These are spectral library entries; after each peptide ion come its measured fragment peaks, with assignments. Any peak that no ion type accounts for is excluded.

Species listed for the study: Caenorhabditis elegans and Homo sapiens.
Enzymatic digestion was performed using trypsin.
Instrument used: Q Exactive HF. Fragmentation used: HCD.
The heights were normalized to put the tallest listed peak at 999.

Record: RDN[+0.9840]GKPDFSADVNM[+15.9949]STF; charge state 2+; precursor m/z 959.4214
pic 1531.666 / 62 y14
pic 1303.589 / 126 b12
pic 1204.521 / 311 b11
pic 1089.495 / 88 b10
pic 931.422 / 105 b8
pic 903.435 / 68 a8
pic 817.356 / 79 b15-H2O(2+)
pic 784.357 / 253 b7
pic 782.844 / 67 b14(2+)
pic 709.322 / 249 b13(2+)
pic 700.808 / 62 b13-NH3(2+)
pic 652.300 / 129 b12(2+)
pic 633.247 / 110 int(PDFSAD)
pic 602.763 / 227 b11(2+)
pic 593.759 / 78 b11-H2O(2+)
pic 572.280 / 371 b5
pic 444.185 / 82 b4
pic 387.163 / 999 b3
pic 274.102 / 61 int(SAD)
pic 272.136 / 265 b2
pic 267.134 / 89 y2
pic 262.087 / 239 int(NM[+15.9949])
pic 235.075 / 79 int(M[+15.9949]S)
pic 213.086 / 79 int(PD)
pic 189.087 / 90 int(ST)
ID confidence: high, 99%

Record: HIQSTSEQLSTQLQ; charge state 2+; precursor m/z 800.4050
pic 1340.634 / 201 b12
pic 1111.539 / 164 b10
pic 1024.501 / 353 b9
pic 911.422 / 814 b8
pic 783.363 / 199 b7
pic 512.756 / 201 b9(2+)
pic 456.217 / 179 b8(2+)
pic 361.199 / 168 b3-H2O
pic 317.147 / 193 int(QST)
pic 299.137 / 175 int(QST-H2O)
pic 260.161 / 804 y2
pic 251.150 / 211 b2
pic 242.150 / 399 y2-H2O
pic 223.155 / 194 a2
pic 147.077 / 999 y1
pic 130.050 / 399 y1-NH3
pic 110.072 / 254 immonium H
ID confidence: high, 99%

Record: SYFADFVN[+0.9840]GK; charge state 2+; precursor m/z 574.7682
pic 898.426 / 110 y8
pic 751.362 / 121 y7
pic 680.320 / 78 y6
pic 565.296 / 48 y5
pic 433.208 / 39 int(ADFV)
pic 418.228 / 83 y4
pic 334.140 / 170 int(FAD)
pic 319.161 / 366 y3
pic 301.150 / 47 y3-H2O
pic 263.102 / 39 int(DF)
pic 251.103 / 192 b2
pic 235.108 / 35 int(DF-CO)
pic 223.108 / 999 a2
pic 219.113 / 42 int(FA)
pic 204.135 / 133 y2
pic 191.118 / 60 int(FA-CO)
pic 147.113 / 128 y1
pic 136.076 / 353 immonium Y
pic 130.086 / 85 y1-NH3
pic 129.103 / 154 y1-H2O
pic 120.081 / 571 immonium F
pic 84.081 / 108 immonium K-NH3
ID confidence: high, 99%